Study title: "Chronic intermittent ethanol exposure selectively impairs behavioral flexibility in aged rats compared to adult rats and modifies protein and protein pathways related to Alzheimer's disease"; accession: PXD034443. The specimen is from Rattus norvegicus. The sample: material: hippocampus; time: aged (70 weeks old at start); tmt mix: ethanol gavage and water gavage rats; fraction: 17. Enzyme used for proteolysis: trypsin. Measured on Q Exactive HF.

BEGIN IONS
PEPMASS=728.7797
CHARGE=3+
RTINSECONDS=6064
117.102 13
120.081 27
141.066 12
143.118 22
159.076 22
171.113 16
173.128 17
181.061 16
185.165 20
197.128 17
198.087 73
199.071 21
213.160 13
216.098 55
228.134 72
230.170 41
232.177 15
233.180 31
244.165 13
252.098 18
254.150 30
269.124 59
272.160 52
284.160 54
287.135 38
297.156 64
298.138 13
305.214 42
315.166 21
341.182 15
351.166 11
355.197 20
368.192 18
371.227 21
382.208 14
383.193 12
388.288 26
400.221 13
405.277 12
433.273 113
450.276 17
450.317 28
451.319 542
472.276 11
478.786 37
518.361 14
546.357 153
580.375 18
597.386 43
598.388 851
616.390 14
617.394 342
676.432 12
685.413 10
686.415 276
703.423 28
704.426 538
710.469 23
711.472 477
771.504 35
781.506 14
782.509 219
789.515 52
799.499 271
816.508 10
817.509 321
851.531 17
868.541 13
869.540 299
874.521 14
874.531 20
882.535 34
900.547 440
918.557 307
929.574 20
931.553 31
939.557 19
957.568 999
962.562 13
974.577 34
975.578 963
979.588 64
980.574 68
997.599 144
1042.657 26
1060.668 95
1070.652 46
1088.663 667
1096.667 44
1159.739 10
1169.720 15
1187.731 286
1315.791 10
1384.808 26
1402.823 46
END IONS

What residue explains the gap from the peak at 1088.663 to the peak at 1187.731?
It works out to 99.068, which fits valine (V) (residue mass 99.068).

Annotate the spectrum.
451.32 [y1 +K[TMTpro]] | 598.39 [y2 +F] | 711.47 [y3 +L] | 782.51 [y4 +A] | 869.54 [y5 +S] | 997.60 [y6 +Q] | 1096.67 [y7 +V] | 433.27 [b1 +[TMTpro]-Q] | 546.36 [b2 +I] | 617.39 [b3 +A] | 704.43 [b4 +S] | 817.51 [b5 +L] | 918.56 [b6 +T] | 975.58 [b7 +G] | 1088.66 [b8 +L] | 1187.73 [b9 +V] | 1315.79 [b10 +Q] | 1402.82 [b11 +S] | 580.38 [y2-H2O] | 851.53 [y5-H2O] | 979.59 [y6-H2O] | 980.57 [y6-NH3] | 686.42 [b4-H2O] | 799.50 [b5-H2O] | 900.55 [b6-H2O] | 957.57 [b7-H2O] | 1070.65 [b8-H2O] | 1169.72 [b9-H2O] | 1384.81 [b11-H2O] | 405.28 [a1] | 518.36 [a2] | 676.43 [a4] | 789.52 [a5] | 1060.67 [a8] | 1159.74 [a9] | 141.07 [internal-AS-H2O] | 143.12 [internal-GL-CO] | 159.08 [internal-AS] | 171.11 [internal-GL] | 185.17 [internal-LV-CO] | 198.09 [internal-QS-H2O] | 213.16 [internal-LV] | 216.10 [internal-QS] | 228.13 [internal-VQ] | 254.15 [internal-IAS-H2O] | 269.12 [internal-QSA-H2O] | 272.16 [internal-IAS] | 287.14 [internal-QSA] | 297.16 [internal-VQS-H2O] | 315.17 [internal-VQS] | 371.23 [internal-TGLV] | 400.22 [internal-QSAL] | 120.08 [immonium F] | 305.21 [cleaved tag]

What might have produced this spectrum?
[TMTpro]-QIASLTGLVQSALFK[TMTpro]
Chance of being right: 0.99

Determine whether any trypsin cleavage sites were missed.
No, none.